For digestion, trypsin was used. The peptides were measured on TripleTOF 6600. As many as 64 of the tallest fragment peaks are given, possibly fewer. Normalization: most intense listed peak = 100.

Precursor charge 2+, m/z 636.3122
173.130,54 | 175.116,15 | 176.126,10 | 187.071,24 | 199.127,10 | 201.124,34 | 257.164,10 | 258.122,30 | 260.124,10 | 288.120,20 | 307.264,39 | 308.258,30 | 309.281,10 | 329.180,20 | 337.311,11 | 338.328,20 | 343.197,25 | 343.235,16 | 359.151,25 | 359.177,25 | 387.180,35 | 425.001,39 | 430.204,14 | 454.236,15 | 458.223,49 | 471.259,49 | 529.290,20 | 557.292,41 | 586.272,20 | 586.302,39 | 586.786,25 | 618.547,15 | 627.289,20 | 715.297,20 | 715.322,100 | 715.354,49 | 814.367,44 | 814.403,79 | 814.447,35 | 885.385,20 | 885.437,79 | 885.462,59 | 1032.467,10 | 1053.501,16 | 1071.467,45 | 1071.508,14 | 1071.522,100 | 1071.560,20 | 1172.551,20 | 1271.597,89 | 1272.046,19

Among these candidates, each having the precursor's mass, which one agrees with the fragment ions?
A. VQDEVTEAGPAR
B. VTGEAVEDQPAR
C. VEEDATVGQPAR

Final answer: B, VTGEAVEDQPAR.

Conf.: 0.99
Assignments:
715.322 → y6
814.403 → y7
885.437 → y8
173.130 → a2
458.223 → b5
471.259 → y4
557.292 → b6
586.302 → y5
387.180 → b4
201.124 → b2
359.151 → int. TGEA
586.786 → y11++
343.197 → y3
187.071 → int. GE
529.290 → a6
288.120 → int. TGE
627.289 → prec-H2O++
1172.551 → y11
1053.501 → y10-H2O
175.116 → y1
454.236 → y4-NH3
1071.508 → y10